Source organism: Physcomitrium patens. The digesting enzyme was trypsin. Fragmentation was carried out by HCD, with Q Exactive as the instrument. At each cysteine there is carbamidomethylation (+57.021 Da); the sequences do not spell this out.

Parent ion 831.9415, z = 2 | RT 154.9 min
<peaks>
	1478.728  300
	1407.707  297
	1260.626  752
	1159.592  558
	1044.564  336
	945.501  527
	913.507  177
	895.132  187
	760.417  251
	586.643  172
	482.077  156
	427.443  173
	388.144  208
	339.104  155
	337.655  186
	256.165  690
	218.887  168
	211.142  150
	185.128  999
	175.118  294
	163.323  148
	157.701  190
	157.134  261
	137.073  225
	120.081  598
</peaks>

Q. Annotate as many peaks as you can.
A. 185.13 (b2), 256.17 (b3), 120.08 (imm. F), 1159.59 (y10), 945.50 (y8), 1044.56 (y9), 1407.71 (y12), 175.12 (y1), 157.13 (a2), 760.42 (y6)

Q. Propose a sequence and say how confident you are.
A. IAAFTDVNATEILER (0.99)

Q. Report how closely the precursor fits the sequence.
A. The calculated value is m/z 831.9385, and the resulting error is +3.6 ppm.

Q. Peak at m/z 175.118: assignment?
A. m/z 175.118, ion y1, the last residue (R), charge 1+.

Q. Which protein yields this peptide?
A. Protein TIC 40, chloroplastic (LOC112281830, A0A2K1KQ09), residues 228 to 242.

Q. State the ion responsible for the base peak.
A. The m/z 185.128 peak is b2, meaning the first 2 residues (IA), charge 1+.